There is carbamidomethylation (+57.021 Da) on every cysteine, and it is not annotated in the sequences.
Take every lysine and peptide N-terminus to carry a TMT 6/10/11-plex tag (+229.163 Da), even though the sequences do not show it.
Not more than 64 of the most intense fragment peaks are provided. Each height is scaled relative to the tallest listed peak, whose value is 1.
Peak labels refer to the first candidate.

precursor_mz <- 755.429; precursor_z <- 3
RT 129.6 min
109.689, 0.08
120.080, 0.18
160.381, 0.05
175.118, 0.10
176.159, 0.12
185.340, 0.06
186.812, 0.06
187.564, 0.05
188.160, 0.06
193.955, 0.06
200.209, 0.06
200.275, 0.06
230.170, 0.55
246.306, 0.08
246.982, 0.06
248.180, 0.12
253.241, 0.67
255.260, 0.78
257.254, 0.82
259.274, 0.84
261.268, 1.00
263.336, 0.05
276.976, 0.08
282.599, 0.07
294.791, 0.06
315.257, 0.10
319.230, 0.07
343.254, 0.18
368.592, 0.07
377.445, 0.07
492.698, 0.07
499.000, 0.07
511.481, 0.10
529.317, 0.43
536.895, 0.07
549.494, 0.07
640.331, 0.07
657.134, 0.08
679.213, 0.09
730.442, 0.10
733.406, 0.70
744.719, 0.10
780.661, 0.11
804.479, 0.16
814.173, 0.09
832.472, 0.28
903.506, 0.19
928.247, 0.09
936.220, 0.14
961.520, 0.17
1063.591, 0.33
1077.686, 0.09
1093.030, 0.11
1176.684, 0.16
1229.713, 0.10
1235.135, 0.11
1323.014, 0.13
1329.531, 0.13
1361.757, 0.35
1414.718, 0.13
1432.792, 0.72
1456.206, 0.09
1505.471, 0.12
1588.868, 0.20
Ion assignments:
y1+ 175.118
y7+ 1063.591
y8+ 1176.684
y10+ 1361.757
y11+ 1432.792
y13+ 1588.868
y16++ 961.520
b1+ 343.254
b3+ 529.317
b5+ 733.406
b6+ 832.472
b7+ 903.506
y4-NH3+ 730.442
a1+ 315.257
a6+ 804.479
Imm-F 120.080
cleaved tag 230.170
Top hit: LADFGVAGQLTNTTNKR (confident, 99%)
Calculated monoisotopic mass: 2263.2690 Da | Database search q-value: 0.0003 | Source protein: non-specific serine/threonine protein kinase (MGAL_10B038689, A0A8B6E8L2) | Residues: 165-181 | Residues whose order the peaks leave open: A2-D3, G8-Q9, T11-K16

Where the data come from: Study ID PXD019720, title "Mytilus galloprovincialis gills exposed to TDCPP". The material is from Mytilus galloprovincialis. The peptides come from proteins digested with trypsin. The experiment used LTQ Orbitrap Elite as its mass spectrometer.